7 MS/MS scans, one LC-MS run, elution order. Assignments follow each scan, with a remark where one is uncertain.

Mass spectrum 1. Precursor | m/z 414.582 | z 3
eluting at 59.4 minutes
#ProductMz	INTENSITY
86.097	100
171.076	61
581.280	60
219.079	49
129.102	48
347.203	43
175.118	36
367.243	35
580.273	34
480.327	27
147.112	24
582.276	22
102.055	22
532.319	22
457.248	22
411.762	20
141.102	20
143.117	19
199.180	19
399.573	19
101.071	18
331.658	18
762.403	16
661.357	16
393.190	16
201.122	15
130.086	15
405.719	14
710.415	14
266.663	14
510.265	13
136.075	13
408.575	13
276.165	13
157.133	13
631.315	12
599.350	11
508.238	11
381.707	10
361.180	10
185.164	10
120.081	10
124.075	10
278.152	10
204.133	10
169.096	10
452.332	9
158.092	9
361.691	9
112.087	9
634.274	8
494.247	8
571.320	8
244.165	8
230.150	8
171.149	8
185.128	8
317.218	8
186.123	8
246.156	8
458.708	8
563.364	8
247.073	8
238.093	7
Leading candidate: RPLITEK[+57.0215]ATR
Confidence in the match: 0.75
Other contenders: anything else [0.25]
Observed mass: 1240.724 Da
Labelled peaks:
| m/z | ion |
|---|---|
| 86.097 | immonium L/I |
| 347.203 | y3 |
| 175.118 | y1 |
| 367.243 | b3 |
| 480.327 | b4 |
| 102.055 | immonium E |
| 532.319 | y4 |
| 762.403 | y6 |
| 661.357 | y5 |
| 710.415 | b6 |
| 266.663 | y4++ |
| 408.575 | parent-H2O+++ |
| 276.165 | y2 |
| 381.707 | y6++ |
| 452.332 | a4 |
| 158.092 | y1-NH3 |
| 112.087 | immonium R-NH3 |
| 563.364 | b5-H2O |

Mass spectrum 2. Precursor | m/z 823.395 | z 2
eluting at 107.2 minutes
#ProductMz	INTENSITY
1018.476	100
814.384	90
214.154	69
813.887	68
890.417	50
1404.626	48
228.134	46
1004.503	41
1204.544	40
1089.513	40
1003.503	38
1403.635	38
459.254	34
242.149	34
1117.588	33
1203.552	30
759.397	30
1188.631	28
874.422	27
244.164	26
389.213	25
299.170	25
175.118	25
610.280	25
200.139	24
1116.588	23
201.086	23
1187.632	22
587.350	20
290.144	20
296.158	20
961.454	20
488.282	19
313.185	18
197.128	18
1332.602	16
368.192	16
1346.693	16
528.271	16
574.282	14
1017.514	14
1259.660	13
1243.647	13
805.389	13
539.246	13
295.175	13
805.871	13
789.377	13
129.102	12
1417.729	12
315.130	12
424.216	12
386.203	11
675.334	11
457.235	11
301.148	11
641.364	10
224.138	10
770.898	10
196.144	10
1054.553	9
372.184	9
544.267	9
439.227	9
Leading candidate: QIAENAGSN[+0.9840]GDVVVDR via the M+1 peak
Confidence in the match: 0.90
Monoisotopic mass: 1643.7751 Da; Observed mass: 1644.775 Da (M+1 peak)
Labelled peaks:
| m/z | ion |
|---|---|
| 1018.476 | y10 |
| 814.384 | parent-NH3++ |
| 214.154 | a2 |
| 813.887 | parent-H2O++ |
| 1089.513 | y11 |
| 1403.635 | y14 |
| 242.149 | b2 |
| 1203.552 | y12 |
| 759.397 | y7 |
| 874.422 | y8 |
| 389.213 | y3 |
| 175.118 | y1 |
| 610.280 | b6-NH3 |
| 201.086 | internal AE |
| 587.350 | y5 |
| 290.144 | y2 |
| 296.158 | b3-NH3 |
| 961.454 | y9 |
| 488.282 | y4 |
| 313.185 | b3 |
| 1332.602 | y13 |
| 539.246 | b5-NH3 |
| 295.175 | b3-H2O |
| 315.130 | internal AEN |
| 424.216 | b4-H2O |
| 224.138 | b2-H2O |
| 372.184 | y3-NH3 |

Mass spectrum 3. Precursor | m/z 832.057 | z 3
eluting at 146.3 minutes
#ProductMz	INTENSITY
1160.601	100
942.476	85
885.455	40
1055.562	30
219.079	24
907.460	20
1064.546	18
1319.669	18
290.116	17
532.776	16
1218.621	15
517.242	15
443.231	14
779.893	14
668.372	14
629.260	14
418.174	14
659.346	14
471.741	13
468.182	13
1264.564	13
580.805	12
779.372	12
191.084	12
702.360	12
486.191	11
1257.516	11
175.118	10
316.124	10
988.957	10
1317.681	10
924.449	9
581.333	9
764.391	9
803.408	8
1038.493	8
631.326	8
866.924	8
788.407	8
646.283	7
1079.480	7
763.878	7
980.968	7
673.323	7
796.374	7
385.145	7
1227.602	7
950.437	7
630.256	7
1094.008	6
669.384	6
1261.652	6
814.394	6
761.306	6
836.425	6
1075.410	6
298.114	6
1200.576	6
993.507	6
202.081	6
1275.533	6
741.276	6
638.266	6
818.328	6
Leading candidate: M[+15.9949]AAQVEDGPC[+57.0215]VTYIGPGGSGHFVK via the M+1 peak
Confidence in the match: 0.99
Monoisotopic mass: 2492.1464 Da; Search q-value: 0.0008; Observed mass: 2493.149 Da (M+1 peak)
Labelled peaks:
| m/z | ion |
|---|---|
| 942.476 | y10 |
| 885.455 | y9 |
| 1055.562 | y11 |
| 219.079 | b2 |
| 1319.669 | y13 |
| 290.116 | b3 |
| 1218.621 | y12 |
| 517.242 | b5 |
| 443.231 | y9++ |
| 629.260 | b6-NH3 |
| 418.174 | b4 |
| 471.741 | y10++ |
| 191.084 | a2 |
| 1257.516 | b12-H2O |
| 988.957 | y19++ |
| 1038.493 | y20++ |
| 866.924 | y17++ |
| 788.407 | y8 |
| 646.283 | b6 |
| 1094.008 | y21-NH3++ |
| 761.306 | b7 |
| 1075.410 | b10 |
| 202.081 | internal GGS |
| 1275.533 | b12 |
| 818.328 | b8 |

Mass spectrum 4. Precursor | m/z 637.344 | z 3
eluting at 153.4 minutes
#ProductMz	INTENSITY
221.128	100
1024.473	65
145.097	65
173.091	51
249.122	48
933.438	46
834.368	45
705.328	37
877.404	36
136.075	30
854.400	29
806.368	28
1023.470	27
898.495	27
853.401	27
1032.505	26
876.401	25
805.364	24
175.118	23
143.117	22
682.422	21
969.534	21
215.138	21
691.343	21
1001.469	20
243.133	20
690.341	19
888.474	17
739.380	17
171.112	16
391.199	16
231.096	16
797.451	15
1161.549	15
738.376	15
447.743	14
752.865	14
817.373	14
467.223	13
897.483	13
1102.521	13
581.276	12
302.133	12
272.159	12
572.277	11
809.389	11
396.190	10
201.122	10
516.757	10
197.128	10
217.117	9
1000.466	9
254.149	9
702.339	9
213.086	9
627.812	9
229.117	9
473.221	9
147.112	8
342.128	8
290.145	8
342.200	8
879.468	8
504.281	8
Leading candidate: ELKDHGFLATDVRPITP via the M+1 peak
Confidence in the match: 0.90
Monoisotopic mass: 1908.0105 Da; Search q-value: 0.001; Observed mass: 1909.010 Da (M+1 peak)
Labelled peaks:
| m/z | ion |
|---|---|
| 898.495 | y8 |
| 682.422 | y6 |
| 969.534 | y9 |
| 215.138 | a2 |
| 243.133 | b2 |
| 888.474 | b16-H2O++ |
| 797.451 | y7 |
| 897.483 | b16++ |
| 809.389 | b7-H2O |
| 217.117 | y2 |

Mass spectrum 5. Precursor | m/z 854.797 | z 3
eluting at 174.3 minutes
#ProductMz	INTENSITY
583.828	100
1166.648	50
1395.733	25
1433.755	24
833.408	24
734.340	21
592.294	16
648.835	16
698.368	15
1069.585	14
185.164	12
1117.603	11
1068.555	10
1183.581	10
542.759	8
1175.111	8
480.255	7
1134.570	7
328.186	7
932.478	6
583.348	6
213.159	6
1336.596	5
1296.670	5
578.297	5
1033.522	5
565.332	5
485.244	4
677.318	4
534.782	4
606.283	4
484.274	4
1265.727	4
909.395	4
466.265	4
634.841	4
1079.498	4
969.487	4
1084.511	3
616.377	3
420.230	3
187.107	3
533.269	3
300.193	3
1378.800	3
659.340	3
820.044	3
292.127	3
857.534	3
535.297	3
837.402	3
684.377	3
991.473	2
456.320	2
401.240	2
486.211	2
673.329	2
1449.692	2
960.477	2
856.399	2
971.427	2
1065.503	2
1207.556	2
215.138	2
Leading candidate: LVDPEGQHAHVLVPPDQLSLAIGR via the M+1 peak
Confidence in the match: 0.90
Monoisotopic mass: 2560.3762 Da; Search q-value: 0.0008; Observed mass: 2561.369 Da (M+1 peak)
Labelled peaks:
| m/z | ion |
|---|---|
| 583.828 | y11++ |
| 1166.648 | y11 |
| 1395.733 | b13 |
| 592.294 | b11++ |
| 648.835 | b12++ |
| 698.368 | b13++ |
| 185.164 | a2 |
| 1117.603 | y21++ |
| 1183.581 | b11 |
| 542.759 | b10++ |
| 1175.111 | y22++ |
| 328.186 | b3 |
| 213.159 | b2 |
| 1296.670 | b12 |
| 1265.727 | y12 |
| 1084.511 | b10 |
| 616.377 | y6 |
| 300.193 | a3 |
| 1378.800 | y13 |
| 535.297 | y10++ |

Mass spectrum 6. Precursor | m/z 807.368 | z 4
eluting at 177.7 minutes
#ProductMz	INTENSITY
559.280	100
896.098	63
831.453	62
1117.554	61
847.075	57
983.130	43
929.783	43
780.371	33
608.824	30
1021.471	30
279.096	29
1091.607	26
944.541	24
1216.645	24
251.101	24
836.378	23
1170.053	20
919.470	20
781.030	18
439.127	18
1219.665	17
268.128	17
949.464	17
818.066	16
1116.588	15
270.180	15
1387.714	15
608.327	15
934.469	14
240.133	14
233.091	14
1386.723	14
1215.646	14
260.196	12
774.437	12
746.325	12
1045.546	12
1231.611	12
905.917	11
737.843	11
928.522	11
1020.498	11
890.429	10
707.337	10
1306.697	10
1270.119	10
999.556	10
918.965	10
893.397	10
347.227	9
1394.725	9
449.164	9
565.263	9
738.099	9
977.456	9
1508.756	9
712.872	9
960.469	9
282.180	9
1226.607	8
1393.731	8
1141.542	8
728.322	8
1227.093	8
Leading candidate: YDC[+57.0215]TFSLGDSLRPGC[+57.0215]QHDASDAAQLAELK via the M+1 peak
Confidence in the match: 0.90
Monoisotopic mass: 3224.4503 Da; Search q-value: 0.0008; Observed mass: 3225.443 Da (M+1 peak)
Labelled peaks:
| m/z | ion |
|---|---|
| 896.098 | y25+++ |
| 847.075 | y24+++ |
| 983.130 | y27+++ |
| 929.783 | y26+++ |
| 780.371 | y22+++ |
| 1021.471 | y28+++ |
| 279.096 | b2 |
| 251.101 | a2 |
| 1170.053 | y22++ |
| 439.127 | b3 |
| 818.066 | y23+++ |
| 1116.588 | y11 |
| 260.196 | y2 |
| 1045.546 | y10 |
| 1231.611 | y12 |
| 905.917 | y17++ |
| 1270.119 | y24++ |
| 1141.542 | y21++ |

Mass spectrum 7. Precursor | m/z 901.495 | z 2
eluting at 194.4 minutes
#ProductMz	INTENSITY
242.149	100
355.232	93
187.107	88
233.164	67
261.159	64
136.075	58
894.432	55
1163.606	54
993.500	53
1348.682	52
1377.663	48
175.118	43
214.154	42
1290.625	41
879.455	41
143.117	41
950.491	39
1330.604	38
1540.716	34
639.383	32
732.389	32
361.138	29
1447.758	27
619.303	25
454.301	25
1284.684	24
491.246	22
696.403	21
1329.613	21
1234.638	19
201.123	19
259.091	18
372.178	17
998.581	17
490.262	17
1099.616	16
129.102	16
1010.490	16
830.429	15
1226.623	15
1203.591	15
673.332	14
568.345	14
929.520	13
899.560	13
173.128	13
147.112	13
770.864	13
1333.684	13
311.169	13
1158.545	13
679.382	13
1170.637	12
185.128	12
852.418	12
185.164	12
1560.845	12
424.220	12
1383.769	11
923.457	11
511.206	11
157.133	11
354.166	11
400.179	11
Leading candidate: [+57.0215]-IALVNAGIVGM[+15.9949]TVSEVR
Confidence in the match: 0.70
Other contenders: anything else [0.30]
Observed mass: 1800.975 Da
Labelled peaks:
| m/z | ion |
|---|---|
| 242.149 | b2 |
| 355.232 | b3 |
| 894.432 | y8 |
| 1163.606 | y11 |
| 993.500 | y9 |
| 1348.682 | y13 |
| 175.118 | y1 |
| 214.154 | a2 |
| 143.117 | a1 |
| 639.383 | b6 |
| 1447.758 | y14 |
| 454.301 | b4 |
| 1284.684 | y13-CH4SO |
| 696.403 | b7 |
| 1234.638 | y12 |
| 490.262 | y4 |
| 830.429 | y8-CH4SO |
| 568.345 | b5 |
| 679.382 | b7-NH3 |
| 1170.637 | y12-CH4SO |
| 1560.845 | y15 |

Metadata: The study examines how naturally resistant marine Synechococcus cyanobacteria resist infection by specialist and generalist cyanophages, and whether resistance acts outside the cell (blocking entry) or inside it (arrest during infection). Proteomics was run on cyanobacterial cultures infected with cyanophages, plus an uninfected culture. Sample details: organism: Synechococcus; treatment: cyanophage infection. enzyme=trypsin. MS2 spectra: HCD, acquired on Q Exactive.